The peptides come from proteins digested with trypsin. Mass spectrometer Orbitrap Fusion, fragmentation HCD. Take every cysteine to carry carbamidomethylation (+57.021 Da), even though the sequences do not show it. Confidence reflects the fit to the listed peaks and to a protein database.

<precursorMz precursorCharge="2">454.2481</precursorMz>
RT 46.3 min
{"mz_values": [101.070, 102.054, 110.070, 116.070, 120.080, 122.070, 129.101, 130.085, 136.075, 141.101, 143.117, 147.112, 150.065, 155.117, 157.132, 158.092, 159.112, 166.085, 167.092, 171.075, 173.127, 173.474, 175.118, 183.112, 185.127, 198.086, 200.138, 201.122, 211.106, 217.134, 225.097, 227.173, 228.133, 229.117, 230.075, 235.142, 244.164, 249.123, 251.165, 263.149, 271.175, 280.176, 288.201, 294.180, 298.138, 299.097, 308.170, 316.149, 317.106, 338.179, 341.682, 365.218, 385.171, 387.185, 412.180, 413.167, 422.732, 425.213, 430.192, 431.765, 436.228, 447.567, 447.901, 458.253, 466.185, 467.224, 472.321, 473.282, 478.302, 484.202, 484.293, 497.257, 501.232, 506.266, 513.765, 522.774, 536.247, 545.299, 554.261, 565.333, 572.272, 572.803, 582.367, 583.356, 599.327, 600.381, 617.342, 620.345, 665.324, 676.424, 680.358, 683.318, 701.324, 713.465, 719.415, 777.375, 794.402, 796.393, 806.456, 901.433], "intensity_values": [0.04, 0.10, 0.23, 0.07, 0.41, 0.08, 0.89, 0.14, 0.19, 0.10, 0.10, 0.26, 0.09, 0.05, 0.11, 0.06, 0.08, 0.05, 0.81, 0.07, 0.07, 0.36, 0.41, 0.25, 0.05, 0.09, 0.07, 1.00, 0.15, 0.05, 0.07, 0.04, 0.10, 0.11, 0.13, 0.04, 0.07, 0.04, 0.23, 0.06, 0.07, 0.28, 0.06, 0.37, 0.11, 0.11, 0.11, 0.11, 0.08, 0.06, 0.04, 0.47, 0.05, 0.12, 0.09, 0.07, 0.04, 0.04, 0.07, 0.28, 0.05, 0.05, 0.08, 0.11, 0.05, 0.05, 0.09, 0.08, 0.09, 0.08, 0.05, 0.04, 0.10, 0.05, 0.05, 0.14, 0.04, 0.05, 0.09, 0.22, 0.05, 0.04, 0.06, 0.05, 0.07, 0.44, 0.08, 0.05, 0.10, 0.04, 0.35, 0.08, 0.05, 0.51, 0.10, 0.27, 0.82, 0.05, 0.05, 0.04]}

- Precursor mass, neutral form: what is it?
  Applying (m/z − 1.00728) × 2 yields 906.482 Da.

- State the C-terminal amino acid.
  K, lysine.

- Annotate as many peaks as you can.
  - 120.080: Imm-F
- 129.101: y1-H2O
- 130.085: y1-NH3
- 147.112: y1
- 200.138: a2
- 211.106: b2-NH3
- 228.133: b2
- 294.180: y2
- 298.138: internal DSL-H2O
- 299.097: internal NDS-H2O
- 316.149: internal DSL
- 317.106: internal NDS
- 365.218: y3
- 387.185: internal DSLA
- 412.180: b4-H2O
- 413.167: b4-NH3
- 430.192: b4
- 478.302: y4
- 565.333: y5
- 680.358: y6
- 777.375: y7-NH3
- 794.402: y7

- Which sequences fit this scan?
  #1 INDSLAFK [99%]

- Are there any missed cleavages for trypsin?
  No missed sites.

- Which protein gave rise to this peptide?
  Unconventional myosin-Ic (H4Q32_013197, A0ABQ8M132), residues 380 to 387; the same sequence is also encoded elsewhere (other genes: 1).

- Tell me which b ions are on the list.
  b2 and b4.